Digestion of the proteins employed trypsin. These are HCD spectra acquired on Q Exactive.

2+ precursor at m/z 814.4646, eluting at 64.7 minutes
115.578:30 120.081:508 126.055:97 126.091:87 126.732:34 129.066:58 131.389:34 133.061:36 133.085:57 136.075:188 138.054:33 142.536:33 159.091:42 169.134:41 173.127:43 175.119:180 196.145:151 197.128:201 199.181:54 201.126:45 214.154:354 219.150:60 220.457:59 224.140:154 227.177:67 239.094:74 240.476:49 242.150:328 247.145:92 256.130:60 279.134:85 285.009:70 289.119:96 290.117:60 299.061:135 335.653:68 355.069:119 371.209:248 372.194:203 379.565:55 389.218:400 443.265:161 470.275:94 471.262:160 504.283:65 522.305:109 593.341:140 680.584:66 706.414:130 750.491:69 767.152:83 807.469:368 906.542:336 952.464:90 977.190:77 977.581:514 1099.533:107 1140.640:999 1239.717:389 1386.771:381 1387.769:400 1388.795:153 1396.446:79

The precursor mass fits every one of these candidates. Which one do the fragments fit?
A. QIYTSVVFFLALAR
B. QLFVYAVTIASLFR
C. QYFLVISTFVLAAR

Choice B (QLFVYAVTIASLFR).

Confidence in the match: very strong, 99%
Explained peaks: 175.119 [y1]; 522.305 [y4]; 593.341 [y5]; 706.414 [y6]; 807.469 [y7]; 906.542 [y8]; 977.581 [y9]; 1140.640 [y10]; 1239.717 [y11]; 1386.771 [y12]; 242.150 [b2]; 389.218 [b3]; 224.140 [b2-18]; 371.209 [b3-18]; 372.194 [b3-17]; 470.275 [b4-18]; 471.262 [b4-17]; 214.154 [a2]; 219.150 [int FV-28]; 247.145 [int FV]; 120.081 [F immonium]; 136.075 [Y immonium]; 1387.769 [y12 M+1]